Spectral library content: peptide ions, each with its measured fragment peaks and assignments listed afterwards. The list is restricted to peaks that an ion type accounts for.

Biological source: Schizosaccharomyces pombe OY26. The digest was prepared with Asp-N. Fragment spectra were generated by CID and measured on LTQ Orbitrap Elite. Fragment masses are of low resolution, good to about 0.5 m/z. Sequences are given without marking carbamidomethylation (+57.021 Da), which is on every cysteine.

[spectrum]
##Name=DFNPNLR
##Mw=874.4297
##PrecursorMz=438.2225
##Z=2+
Peak m/z  norm. int.  ion
175.06  4  y1+
235.05  44  a2+
244.98  3  b2-H2O+
263.02  26  b2+
288.15  3  y2+
307.11  12  y5++
349.13  3  a3+
359.10  10  b3-H2O+
377.13  19  b3+
378.11  2  b3+ iso1
380.93  12  y6++
402.14  6  y3+
499.28  100  y4+
500.30  12  y4+ iso1
613.33  73  y5+
614.32  10  y5+ iso1
Probability correct: 0.99